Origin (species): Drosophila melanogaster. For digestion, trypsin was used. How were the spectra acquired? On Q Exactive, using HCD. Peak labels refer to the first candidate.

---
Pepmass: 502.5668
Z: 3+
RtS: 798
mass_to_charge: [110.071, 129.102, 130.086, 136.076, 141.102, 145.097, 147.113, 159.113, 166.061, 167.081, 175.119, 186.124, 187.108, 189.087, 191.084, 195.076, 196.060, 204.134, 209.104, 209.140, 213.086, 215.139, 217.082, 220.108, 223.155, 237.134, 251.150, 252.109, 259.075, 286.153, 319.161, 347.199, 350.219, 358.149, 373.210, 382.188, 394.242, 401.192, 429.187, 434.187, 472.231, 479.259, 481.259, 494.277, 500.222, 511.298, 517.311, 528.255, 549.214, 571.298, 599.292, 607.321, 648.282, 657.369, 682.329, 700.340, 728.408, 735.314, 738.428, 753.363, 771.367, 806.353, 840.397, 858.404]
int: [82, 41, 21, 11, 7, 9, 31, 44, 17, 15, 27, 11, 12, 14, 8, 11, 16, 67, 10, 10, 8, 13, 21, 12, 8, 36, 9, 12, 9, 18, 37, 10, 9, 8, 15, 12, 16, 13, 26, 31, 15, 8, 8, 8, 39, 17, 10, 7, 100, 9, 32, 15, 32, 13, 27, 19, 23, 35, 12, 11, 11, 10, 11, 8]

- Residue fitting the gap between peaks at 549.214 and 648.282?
  The match is valine (V): gap 99.068, residue mass 99.068.

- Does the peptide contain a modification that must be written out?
  Yes: deamidation on N13.

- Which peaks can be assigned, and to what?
  147.113 → y1
204.134 → y2
319.161 → y3
434.187 → y4
549.214 → y5
648.282 → y6
735.314 → y7
806.353 → y8
429.187 → b4
500.222 → b5
599.292 → b6
700.340 → b7
858.404 → b9
129.102 → y1-18
130.086 → y1-17
186.124 → y2-18
187.108 → y2-17
682.329 → b7-18
753.363 → b8-18
840.397 → b9-18
401.192 → a4
472.231 → a5
571.298 → a6
209.104 → internal HA
358.149 → internal GYH
110.071 → Imm-H
136.076 → Imm-Y

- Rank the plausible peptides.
  AGYHAVTASVDDN[Deamidated]GK
Confidence: 99%

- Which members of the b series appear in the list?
  b4, b5, b6, b7 and b9.

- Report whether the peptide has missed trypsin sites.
  None present.

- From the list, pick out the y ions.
  y1, y2, y3, y4, y5, y6, y7 and y8.

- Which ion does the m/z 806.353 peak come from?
  Ion: y8. m/z: 806.353. Corresponds to the last 8 residues (ASVDDNGK), charge 1+.